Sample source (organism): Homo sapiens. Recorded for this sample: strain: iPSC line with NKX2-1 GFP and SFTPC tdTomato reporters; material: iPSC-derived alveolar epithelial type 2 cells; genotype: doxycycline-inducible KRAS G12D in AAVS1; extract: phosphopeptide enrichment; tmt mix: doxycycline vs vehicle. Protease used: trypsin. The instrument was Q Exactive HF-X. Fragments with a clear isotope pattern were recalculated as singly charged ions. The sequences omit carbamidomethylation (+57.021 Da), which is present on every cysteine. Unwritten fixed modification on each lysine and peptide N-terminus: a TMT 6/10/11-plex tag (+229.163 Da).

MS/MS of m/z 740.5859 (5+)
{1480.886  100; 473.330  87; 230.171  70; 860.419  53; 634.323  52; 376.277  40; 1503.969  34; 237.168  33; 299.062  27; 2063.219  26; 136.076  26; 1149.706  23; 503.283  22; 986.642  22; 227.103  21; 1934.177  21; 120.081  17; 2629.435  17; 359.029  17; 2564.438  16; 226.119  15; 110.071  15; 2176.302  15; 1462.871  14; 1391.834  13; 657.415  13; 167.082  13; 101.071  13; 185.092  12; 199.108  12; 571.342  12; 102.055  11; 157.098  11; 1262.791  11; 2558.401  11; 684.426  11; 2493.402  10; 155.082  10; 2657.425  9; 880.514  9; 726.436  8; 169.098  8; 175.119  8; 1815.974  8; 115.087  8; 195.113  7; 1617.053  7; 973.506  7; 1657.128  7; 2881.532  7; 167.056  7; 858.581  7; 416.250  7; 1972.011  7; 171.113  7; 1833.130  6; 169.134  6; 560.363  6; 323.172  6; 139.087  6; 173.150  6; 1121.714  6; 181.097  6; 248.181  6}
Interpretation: WSMPELAEVEENKKM[Oxidation]SQPGS[Phospho]PSPK, probability 85%; or other, probability 15%
Precursor mass error: +0.6 ppm | Backbone bonds with an ion: 9 of 23 | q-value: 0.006 | Organism: Homo sapiens | Precursor neutral mass: 3697.893 Da | Order taken from the database: P4-E5, A7-S20
Identified fragments:
376.277 y1
473.330 y2
237.168 y2++
560.363 y3
657.415 y4
416.250 b1
503.283 b2
634.323 b3
860.419 b5
973.506 b6
726.436 y5-H3PO4
880.514 y7-H3PO4
2657.425 b17-CH4SO
101.071 immonium Q
102.055 immonium E
230.171 tag ion